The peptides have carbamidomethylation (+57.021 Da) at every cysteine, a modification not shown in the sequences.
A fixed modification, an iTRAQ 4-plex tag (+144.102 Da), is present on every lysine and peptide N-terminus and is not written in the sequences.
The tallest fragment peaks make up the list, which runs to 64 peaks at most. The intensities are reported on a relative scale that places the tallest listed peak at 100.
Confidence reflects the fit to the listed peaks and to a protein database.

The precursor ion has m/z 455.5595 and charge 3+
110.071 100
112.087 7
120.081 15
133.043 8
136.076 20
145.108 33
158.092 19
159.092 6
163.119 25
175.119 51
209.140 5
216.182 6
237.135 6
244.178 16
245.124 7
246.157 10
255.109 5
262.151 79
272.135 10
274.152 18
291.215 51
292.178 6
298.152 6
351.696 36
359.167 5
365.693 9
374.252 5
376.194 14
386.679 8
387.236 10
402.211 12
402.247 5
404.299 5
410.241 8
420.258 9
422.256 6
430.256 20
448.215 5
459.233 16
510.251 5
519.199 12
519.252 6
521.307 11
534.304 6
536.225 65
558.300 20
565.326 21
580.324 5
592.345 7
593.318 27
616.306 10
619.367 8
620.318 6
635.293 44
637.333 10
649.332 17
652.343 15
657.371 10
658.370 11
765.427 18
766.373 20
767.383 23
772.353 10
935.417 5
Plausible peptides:
#1 VWYHVCSNR: 99%
Monoisotopic mass: 1363.6577 Da; Protein: ATP-dependent RNA helicase DDX1 (Ddx1, Q91VR5); Protein positions: 626-634; Taxon: Mus musculus; Order not shown by the fragments: S7-N8
Peaks accounted for: 110.071 immonium H, 112.087 immonium R-NH3, 133.043 immonium C(cam), 136.076 immonium Y, 145.108 cleaved tag, 158.092 y1-NH3, 159.092 immonium W, 175.119 y1, 209.140 internal HV-CO, 216.182 a1, 237.135 internal HV, 244.178 b1, 272.135 y2-NH3, 359.167 y3-NH3, 365.693 b4++, 376.194 y3, 386.679 y6++, 430.256 b2, 519.199 y4-NH3, 536.225 y4, 565.326 a3, 593.318 b3, 635.293 y5, 772.353 y6, 935.417 y7

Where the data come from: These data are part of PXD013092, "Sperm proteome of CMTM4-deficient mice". The biological source of the sample is Mus musculus. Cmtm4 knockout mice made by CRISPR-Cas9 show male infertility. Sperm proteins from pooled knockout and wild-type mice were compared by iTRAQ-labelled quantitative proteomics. Sample details: material: sperm; itraq mix: Cmtm4 knockout and wild type. The protease used was trypsin. The instrument used was Q Exactive.